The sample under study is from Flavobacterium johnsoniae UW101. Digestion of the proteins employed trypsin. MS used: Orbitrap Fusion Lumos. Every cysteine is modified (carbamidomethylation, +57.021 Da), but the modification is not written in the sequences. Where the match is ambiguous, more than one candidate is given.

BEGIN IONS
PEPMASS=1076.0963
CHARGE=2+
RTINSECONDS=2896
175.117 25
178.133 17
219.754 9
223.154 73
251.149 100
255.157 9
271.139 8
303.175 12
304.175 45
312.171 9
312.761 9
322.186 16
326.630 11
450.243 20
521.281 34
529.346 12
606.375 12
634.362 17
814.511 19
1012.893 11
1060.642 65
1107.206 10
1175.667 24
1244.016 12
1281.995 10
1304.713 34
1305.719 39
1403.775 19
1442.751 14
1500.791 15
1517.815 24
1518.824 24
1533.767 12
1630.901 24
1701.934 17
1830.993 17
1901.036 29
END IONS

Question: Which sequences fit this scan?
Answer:
1. HLAQALNVEDFVATLLIQR (secure, 99%)

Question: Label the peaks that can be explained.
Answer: 251.15 is b2, 223.15 is a2, 1060.64 is y9, 304.18 is b3-H2O, 1305.72 is y11 13C, 521.28 is b5, 1304.71 is y11, 1901.04 is y17, 175.12 is y1, 1630.90 is y14, 1518.82 is y13 13C, 1175.67 is y10, 1517.82 is y13, 450.24 is b4, 814.51 is y7, 1403.78 is y12, 1830.99 is b17-H2O, 1701.93 is y15, 634.36 is b6, 322.19 is b3, 1500.79 is y13-NH3, 529.35 is y4, 303.18 is y2, 271.14 is int. AQA

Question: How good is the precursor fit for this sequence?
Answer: Error in ppm: -3.1 (calculated m/z 1076.0997).

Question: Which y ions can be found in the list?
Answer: y1, y2, y4, y7, y9, y10, y11, y12, y13, y14, y15 and y17.

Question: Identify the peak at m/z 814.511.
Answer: For m/z 814.511, the assignment is y7: the last 7 residues (ATLLIQR), charge 1+.